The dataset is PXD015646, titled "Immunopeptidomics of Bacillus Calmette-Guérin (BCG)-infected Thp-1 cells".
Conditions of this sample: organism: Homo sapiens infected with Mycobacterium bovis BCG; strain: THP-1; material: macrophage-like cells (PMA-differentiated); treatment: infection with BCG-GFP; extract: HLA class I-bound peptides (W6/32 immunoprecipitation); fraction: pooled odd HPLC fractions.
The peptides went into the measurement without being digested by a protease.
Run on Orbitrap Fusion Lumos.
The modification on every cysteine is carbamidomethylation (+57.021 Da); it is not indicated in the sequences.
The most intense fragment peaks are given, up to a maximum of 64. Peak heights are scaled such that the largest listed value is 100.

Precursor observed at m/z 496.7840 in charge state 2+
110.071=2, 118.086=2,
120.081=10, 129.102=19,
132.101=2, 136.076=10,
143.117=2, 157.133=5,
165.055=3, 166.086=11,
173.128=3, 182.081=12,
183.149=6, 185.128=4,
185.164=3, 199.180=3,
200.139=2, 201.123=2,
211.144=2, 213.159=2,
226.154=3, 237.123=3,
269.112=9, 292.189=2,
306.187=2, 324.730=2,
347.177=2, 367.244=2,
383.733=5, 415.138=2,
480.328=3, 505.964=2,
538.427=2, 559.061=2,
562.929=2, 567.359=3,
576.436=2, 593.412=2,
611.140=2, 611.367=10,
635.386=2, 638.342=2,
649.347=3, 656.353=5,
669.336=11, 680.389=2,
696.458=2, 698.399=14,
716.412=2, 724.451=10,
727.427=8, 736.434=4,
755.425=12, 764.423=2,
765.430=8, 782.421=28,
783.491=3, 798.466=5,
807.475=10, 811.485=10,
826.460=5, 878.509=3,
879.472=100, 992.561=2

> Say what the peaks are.
mz,ion
136.076,imm Y
182.081,y1
183.149,a2
211.144,b2
269.112,y2
367.244,PIR internal
480.328,b4
593.412,b5
611.367,PIRIM internal
669.336,y5
696.458,a6
698.399,PIRIMS internal
724.451,b6
782.421,y6
783.491,a7
811.485,b7
879.472,y7
992.561,parent

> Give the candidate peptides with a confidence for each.
- LPIRIMSY - high

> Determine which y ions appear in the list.
y1, y2, y5, y6 and y7.